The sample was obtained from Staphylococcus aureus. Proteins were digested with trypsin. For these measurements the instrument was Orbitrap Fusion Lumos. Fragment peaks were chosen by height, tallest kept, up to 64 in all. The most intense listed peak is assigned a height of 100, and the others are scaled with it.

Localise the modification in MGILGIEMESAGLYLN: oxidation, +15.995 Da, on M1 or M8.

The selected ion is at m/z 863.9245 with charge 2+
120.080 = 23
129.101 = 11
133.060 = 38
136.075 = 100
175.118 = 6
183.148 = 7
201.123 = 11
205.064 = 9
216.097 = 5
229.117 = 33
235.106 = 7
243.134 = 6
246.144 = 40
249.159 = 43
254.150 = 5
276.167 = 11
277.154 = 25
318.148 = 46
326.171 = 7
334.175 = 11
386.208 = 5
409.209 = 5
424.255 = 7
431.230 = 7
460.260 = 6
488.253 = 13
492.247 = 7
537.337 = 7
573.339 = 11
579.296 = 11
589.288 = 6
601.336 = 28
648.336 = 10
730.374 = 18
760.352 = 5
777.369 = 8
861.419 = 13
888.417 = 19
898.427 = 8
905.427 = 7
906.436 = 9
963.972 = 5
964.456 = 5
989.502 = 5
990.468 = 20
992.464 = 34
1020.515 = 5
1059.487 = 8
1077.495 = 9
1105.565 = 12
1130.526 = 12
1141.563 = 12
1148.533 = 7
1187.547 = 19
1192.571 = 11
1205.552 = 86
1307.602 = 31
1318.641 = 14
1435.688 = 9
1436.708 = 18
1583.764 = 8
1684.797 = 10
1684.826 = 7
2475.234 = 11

Checked against b3 at 318.148, b6 at 601.336 and b7 at 730.374: M1 fits, no fit for M8. The site turns out to be M1: M(ox)GILGIEMESAGLYLN.

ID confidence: 0.99
Identified fragments:
136.08 → imm(Y)
1205.55 → b12
318.15 → b3
249.16 → internal-LY-CO
246.14 → y2
133.06 → y1
229.12 → y2-NH3
601.34 → b6
277.15 → internal-LY
990.47 → b9
1187.55 → b12-H2O
730.37 → b7
1318.64 → b13
488.25 → b5
861.42 → b8
1130.53 → b11-H2O
573.34 → a6
334.18 → internal-GLY
1077.50 → b10
205.06 → b2
1059.49 → b10-H2O
1148.53 → b11
431.23 → b4
424.26 → b5-CH4SO
537.34 → b6-CH4SO
243.13 → internal-IE
460.26 → a5
254.15 → b3-CH4SO
409.21 → y3
216.10 → internal-SAG